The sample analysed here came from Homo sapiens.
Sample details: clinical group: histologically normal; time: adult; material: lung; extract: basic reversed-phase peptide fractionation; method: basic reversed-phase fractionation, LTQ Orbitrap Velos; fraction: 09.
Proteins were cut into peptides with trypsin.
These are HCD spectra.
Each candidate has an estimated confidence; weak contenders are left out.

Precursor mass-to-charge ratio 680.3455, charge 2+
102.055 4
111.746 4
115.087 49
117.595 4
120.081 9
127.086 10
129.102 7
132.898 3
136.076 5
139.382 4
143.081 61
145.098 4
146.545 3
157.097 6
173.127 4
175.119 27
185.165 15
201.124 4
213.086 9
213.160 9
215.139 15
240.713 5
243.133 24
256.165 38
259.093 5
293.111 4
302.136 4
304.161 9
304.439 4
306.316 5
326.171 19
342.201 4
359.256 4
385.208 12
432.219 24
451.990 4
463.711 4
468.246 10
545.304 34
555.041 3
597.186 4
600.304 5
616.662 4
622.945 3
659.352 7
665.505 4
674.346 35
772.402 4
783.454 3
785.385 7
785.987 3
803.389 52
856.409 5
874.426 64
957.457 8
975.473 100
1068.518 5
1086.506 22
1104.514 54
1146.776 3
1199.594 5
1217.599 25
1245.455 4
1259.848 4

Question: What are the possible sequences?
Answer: {"[Carbamyl]-VLETAEEIQER": "confident"}

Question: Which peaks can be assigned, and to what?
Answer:
mz,ion
975.473,y8+
874.426,y7+
143.081,b1+
1104.514,y9+
803.389,y6+
115.087,a1+
256.165,b2+
674.346,y5+
545.304,y4+
175.119,y1+
1217.599,y10+
243.133,internal-LE
432.219,y3+
1086.506,y9-H2O+
215.139,internal-LE-CO
385.208,b3+
468.246,b4-H2O+
304.161,y2+
957.457,y8-H2O+
785.385,y6-H2O+
600.304,y10-H2O++
259.093,internal-EE
1199.594,y10-H2O+
856.409,y7-H2O+
302.136,internal-ETA
102.055,immonium E

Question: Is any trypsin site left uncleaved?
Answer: It has none.